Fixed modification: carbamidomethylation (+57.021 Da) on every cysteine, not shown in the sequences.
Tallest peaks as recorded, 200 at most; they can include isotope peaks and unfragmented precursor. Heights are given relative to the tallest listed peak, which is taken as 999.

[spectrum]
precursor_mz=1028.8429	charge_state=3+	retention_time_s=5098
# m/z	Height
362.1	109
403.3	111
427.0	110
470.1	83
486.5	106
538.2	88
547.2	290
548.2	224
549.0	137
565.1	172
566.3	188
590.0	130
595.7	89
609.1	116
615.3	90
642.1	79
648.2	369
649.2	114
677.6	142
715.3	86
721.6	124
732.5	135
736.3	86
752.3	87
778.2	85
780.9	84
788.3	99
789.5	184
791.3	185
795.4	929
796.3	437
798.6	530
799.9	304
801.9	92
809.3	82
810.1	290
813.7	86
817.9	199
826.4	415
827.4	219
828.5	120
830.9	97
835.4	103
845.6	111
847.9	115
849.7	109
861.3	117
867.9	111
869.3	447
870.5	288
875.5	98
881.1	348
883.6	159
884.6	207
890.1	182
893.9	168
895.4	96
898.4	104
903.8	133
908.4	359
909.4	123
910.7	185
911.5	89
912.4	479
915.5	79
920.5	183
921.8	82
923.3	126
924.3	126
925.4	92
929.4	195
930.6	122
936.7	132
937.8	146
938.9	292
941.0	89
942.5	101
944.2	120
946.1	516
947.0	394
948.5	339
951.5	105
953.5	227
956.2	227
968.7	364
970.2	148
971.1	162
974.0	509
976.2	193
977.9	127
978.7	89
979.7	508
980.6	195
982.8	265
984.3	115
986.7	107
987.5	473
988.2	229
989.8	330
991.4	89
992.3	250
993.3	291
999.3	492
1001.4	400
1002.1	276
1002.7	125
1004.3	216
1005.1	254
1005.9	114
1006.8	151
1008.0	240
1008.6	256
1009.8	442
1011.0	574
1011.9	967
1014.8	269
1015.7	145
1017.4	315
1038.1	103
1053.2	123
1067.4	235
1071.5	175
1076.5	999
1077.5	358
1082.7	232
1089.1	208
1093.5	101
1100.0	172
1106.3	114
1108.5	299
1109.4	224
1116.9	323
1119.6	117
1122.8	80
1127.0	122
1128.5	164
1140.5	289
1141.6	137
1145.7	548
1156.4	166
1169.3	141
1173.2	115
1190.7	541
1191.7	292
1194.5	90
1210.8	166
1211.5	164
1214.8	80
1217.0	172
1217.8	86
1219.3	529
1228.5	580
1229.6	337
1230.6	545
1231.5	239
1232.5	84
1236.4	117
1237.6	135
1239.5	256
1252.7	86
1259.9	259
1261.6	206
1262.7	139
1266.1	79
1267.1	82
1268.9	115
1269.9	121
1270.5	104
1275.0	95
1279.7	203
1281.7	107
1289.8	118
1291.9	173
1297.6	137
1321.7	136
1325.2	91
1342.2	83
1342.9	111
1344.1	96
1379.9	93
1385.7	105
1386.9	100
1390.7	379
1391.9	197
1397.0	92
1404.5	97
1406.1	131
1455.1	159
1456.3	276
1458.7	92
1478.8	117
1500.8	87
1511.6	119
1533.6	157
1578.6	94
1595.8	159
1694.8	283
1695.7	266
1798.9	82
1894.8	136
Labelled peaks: 362.1: b3, 403.3: y3, 547.2: y5, 566.3: b5, 648.2: y6, 649.2: y6 M+1, 795.4: y7, 796.3: y7 M+1, 798.6: b15(2+), 801.9: y15(2+), 847.9: b16(2+), 869.3: b8, 908.4: y8, 909.4: y8 M+1, 912.4: b17(2+), 915.5: y17-17(2+), 979.7: y9, 980.6: y9 M+1, 1005.1: b19(2+), 1009.8: y19(2+), 1067.4: b10, 1076.5: y10, 1077.5: y10 M+1, 1089.1: b21(2+), 1145.7: b22(2+), 1190.7: y11, 1191.7: y11 M+1, 1219.3: b23(2+), 1239.5: b12, 1261.6: y12, 1262.7: y12 M+1, 1390.7: y13, 1406.1: b27(2+), 1595.8: b15, 1694.8: b16, 1695.7: b16 M+1, 1894.8: b18
Likeliest peptide: LFTGFSTDPTTADQLVEANPAIFTGSEVR
Reliability: secure, 99%
Chemical formula: C137H210N34O47 | Precursor mass error: -0.6 ppm | Explained intensity: 29% | Precursor neutral mass: 3083.507 Da

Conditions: The digesting enzyme was trypsin. Which fragmentation method? CID. Fragment tolerance: 0.5 m/z.